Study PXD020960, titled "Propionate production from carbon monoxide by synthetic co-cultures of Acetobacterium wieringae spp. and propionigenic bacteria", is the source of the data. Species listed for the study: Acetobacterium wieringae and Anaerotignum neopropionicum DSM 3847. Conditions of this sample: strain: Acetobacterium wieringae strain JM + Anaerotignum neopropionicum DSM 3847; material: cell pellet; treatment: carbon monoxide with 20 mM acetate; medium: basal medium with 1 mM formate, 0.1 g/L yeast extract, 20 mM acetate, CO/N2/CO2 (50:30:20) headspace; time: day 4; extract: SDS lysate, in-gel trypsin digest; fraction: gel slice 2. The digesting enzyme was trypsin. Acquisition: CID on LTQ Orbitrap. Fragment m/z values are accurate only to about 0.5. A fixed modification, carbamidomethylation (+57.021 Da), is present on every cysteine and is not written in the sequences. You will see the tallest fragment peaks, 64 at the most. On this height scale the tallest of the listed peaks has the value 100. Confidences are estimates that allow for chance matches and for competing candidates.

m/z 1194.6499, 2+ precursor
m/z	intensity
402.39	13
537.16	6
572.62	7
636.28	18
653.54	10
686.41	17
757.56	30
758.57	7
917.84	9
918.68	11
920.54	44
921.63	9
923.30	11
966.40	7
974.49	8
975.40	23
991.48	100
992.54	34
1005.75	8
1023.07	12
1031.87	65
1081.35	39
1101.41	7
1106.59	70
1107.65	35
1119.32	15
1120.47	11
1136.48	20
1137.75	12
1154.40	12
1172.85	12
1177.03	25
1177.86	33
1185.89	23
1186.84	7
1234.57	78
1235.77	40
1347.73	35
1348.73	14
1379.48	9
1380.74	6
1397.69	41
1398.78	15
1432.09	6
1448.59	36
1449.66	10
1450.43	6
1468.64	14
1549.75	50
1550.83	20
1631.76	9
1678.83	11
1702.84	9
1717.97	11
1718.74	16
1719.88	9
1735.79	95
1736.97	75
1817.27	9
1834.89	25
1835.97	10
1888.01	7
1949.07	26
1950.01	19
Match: NLVLNVGETTIKDAYANAVNIR
Confidence: very strong
Molecular formula: C104H174N30O34; Theoretical neutral mass: 2387.2809 Da; Error: +1.8 ppm; Share of listed intensity explained: 85%; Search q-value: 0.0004; From protein: Acetyl-CoA decarbonylase/synthase complex subunit gamma (FXB42_03305, A0A5D0WUF0); Location: 225-246; Measured neutral mass: 2387.285 Da
Explained peaks: 686.41 -> y(6); 757.56 -> y(7); 920.54 -> y(8); 991.48 -> y(9); 1106.59 -> y(10); 1234.57 -> y(11); 1347.73 -> y(12); 1448.59 -> y(13); 1549.75 -> y(14); 1678.83 -> y(15); 1735.79 -> y(16); 1834.89 -> y(17); 917.84 -> y(17)++; 1949.07 -> y(18); 975.40 -> y(18)++; 1031.87 -> y(19)++; 1081.35 -> y(20)++; 1137.75 -> y(21)++; 653.54 -> b(6); 1397.69 -> b(13); 1468.64 -> b(14); 1631.76 -> b(15); 1702.84 -> b(16); 1888.01 -> b(18); 974.49 -> y(9)-NH3; 1718.74 -> y(16)-NH3; 537.16 -> b(5)-NH3; 636.28 -> b(6)-NH3; 923.30 -> b(9)-NH3; 1136.48 -> b(11)-H2O; 1380.74 -> b(13)-NH3; 1185.89 -> prec-H2O++; 758.57 -> y(7) iso1; 921.63 -> y(8) iso1; 992.54 -> y(9) iso1; 1107.65 -> y(10) iso1; 1235.77 -> y(11) iso1; 1348.73 -> y(12) iso1; 1398.78 -> b(13) iso1; 1449.66 -> y(13) iso1; 1550.83 -> y(14) iso1; 1719.88 -> y(16)-NH3 iso1; 1736.97 -> y(16) iso1; 1835.97 -> y(17) iso1; 1950.01 -> y(18) iso1